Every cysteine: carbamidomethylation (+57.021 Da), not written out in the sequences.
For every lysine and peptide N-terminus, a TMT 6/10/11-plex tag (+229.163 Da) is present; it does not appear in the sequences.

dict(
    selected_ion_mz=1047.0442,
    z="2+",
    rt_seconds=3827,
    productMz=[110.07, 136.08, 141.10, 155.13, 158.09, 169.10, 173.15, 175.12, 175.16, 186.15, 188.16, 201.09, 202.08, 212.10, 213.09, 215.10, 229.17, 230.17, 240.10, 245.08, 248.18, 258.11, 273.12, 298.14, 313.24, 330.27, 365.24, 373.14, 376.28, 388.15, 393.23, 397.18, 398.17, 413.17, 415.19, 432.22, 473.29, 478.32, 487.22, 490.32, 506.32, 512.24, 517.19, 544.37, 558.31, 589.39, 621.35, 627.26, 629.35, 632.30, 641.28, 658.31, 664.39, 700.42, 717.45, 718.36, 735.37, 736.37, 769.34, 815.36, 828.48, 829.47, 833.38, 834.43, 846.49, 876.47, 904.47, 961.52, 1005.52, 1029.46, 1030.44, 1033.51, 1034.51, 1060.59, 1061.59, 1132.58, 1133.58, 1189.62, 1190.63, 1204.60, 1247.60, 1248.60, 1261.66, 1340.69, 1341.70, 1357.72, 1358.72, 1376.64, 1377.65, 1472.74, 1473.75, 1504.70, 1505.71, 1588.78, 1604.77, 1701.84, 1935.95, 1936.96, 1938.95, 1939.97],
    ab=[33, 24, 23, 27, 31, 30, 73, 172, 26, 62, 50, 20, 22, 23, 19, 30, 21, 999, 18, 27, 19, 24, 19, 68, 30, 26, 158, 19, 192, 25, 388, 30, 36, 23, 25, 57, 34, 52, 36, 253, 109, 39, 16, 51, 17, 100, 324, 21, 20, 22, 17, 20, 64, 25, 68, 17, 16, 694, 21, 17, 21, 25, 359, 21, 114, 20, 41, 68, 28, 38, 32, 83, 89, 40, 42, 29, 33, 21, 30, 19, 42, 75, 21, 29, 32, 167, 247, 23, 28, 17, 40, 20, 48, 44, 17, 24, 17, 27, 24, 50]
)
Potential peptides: {"YIDDPAEVDEQVNK": 0.99}
Mods: only the fixed ones
Theoretical neutral mass: 2092.0730 Da
Precursor mass error: +0.4 ppm
Explained intensity: 72%
Bonds covered: 12 of 13
Protein: Cytokine-like nuclear factor N-PAC (Ndf, Q8T079)
Location: 105-118
Species: Drosophila melanogaster
Residues the ladder does not order: P5-A6
Identified fragments: 136.08 -> Y immonium; 141.10 -> int(PA-CO); 169.10 -> int(PA); 201.09 -> int(AE); 213.09 -> int(DP); 215.10 -> int(VD); 230.17 -> intact tag; 240.10 -> int(EQ-H2O); 245.08 -> int(DE); 258.11 -> int(EQ); 298.14 -> int(PAE); 365.24 -> a1; 373.14 -> int(DEQ); 376.28 -> y1; 393.23 -> b1; 413.17 -> int(DPAE); 473.29 -> y2-NH3; 478.32 -> a2; 490.32 -> y2; 506.32 -> b2; 512.24 -> int(PAEVD); 589.39 -> y3; 621.35 -> b3; 641.28 -> int(PAEVDE); 700.42 -> y4-NH3; 717.45 -> y4; 718.36 -> b4-H2O; 736.37 -> b4; 828.48 -> y5-H2O; 846.49 -> y5; 876.47 -> a6; 904.47 -> b6; 961.52 -> y6; 1005.52 -> a7; 1033.51 -> b7; 1034.51 -> b7 M+1; 1060.59 -> y7; 1061.59 -> y7 M+1; 1132.58 -> b8; 1133.58 -> b8 M+1; 1189.62 -> y8; 1190.63 -> y8 M+1; 1247.60 -> b9; 1340.69 -> y10-NH3; 1341.70 -> y10-NH3 M+1; 1357.72 -> y10; 1358.72 -> y10 M+1; 1376.64 -> b10; 1377.65 -> b10 M+1; 1472.74 -> y11; 1504.70 -> b11

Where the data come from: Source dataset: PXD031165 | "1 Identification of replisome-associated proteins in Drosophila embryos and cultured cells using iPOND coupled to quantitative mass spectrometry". The sample was sourced from Drosophila melanogaster. Protease for the digest: trypsin. The spectra were recorded with HCD fragmentation.